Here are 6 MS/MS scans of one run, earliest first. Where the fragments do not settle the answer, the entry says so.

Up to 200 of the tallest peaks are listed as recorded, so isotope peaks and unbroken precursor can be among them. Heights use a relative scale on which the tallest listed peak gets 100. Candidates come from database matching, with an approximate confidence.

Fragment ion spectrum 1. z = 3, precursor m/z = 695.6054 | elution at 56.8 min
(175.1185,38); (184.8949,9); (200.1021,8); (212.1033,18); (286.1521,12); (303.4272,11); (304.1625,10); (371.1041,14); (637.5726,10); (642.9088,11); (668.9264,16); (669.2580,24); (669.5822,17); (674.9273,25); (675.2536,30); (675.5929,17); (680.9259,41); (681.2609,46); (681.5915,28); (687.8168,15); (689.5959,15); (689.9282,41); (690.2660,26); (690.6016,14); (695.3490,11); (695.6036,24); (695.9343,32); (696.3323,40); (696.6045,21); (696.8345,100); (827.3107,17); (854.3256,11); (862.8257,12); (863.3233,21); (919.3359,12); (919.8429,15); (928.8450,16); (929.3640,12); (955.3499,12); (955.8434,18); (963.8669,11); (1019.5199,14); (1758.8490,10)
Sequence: none found

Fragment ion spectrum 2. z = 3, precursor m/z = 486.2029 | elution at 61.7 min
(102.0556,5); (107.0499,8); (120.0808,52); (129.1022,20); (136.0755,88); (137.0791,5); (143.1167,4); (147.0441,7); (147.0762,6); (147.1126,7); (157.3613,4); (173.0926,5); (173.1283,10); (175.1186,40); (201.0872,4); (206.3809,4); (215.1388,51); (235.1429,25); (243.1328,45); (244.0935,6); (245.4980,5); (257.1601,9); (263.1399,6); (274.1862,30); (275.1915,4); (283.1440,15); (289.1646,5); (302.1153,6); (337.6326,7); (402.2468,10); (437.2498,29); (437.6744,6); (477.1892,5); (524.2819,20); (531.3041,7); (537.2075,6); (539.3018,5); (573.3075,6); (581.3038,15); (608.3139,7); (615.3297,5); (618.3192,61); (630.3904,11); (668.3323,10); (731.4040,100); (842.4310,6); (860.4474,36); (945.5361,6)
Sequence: no peptide assigned

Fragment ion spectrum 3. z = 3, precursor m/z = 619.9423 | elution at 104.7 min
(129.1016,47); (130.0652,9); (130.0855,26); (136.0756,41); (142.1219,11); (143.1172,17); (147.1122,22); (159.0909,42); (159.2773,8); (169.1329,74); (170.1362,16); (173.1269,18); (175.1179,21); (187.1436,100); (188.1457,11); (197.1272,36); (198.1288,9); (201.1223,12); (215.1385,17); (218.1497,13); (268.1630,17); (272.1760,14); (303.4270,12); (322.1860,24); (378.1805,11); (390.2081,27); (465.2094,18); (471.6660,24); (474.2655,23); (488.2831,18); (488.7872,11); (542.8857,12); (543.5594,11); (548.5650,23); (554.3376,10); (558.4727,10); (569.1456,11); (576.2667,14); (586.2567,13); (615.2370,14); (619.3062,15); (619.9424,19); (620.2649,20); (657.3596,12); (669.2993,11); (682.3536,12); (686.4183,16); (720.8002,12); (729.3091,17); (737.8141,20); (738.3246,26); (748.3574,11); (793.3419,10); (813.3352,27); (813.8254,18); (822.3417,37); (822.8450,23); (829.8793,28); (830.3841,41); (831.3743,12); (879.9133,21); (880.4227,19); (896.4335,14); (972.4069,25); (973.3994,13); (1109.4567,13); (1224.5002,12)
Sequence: unidentified

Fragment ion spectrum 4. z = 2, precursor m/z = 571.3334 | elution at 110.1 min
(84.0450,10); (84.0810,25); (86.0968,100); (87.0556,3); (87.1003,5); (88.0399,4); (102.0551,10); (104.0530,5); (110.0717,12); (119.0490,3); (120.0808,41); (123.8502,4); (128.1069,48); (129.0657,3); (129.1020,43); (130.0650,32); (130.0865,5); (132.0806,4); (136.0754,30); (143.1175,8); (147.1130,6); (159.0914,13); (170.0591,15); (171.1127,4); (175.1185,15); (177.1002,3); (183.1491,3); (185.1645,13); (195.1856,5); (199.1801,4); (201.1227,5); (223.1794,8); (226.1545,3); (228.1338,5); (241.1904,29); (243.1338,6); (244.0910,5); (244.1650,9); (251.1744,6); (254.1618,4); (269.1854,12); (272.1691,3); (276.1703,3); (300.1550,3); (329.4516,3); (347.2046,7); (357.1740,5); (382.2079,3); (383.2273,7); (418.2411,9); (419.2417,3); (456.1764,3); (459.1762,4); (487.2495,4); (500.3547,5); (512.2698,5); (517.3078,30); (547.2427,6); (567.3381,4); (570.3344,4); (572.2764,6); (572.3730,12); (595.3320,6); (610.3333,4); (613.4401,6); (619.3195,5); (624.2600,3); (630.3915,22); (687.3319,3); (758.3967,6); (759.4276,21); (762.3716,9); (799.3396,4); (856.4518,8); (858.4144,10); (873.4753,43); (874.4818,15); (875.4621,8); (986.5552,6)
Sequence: no peptide assigned

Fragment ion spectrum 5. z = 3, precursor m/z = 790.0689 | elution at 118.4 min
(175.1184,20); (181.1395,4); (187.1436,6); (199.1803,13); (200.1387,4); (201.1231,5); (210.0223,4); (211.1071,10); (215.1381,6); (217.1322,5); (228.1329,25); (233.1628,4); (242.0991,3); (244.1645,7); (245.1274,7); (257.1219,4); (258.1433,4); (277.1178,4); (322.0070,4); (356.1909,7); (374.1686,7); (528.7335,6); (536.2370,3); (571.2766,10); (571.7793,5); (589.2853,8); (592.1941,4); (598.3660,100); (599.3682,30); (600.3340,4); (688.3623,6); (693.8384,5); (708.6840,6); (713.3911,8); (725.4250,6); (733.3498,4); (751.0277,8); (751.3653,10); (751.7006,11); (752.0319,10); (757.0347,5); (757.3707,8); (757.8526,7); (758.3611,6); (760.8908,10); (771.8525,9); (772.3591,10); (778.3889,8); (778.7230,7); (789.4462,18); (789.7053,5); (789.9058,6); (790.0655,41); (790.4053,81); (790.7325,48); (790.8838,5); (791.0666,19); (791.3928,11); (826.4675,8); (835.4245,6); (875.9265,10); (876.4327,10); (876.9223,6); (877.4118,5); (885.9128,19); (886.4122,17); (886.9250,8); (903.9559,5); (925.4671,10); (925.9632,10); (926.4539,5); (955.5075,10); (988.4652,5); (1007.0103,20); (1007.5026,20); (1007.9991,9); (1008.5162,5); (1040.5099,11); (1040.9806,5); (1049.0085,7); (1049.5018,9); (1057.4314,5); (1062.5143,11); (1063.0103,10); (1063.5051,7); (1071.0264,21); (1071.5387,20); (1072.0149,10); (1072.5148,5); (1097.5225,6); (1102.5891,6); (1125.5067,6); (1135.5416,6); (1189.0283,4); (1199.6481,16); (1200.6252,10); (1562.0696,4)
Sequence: not identified

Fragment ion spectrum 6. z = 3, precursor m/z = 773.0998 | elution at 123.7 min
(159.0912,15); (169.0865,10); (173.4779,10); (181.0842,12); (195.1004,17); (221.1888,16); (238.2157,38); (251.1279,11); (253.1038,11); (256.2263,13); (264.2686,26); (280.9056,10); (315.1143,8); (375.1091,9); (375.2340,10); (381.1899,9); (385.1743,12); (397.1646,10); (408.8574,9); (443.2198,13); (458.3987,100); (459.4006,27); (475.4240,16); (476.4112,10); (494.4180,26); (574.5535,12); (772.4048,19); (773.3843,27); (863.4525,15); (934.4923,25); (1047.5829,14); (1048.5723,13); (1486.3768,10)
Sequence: none found

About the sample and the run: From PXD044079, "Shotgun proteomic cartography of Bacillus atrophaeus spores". Species sampled: Bacillus atrophaeus ATCC 9372. Recorded for this sample: strain: ATCC 9372; material: spores; extract: SDS-PAGE single band, trypsin digest. Enzymatic digestion was performed using trypsin. Run on Q Exactive HF.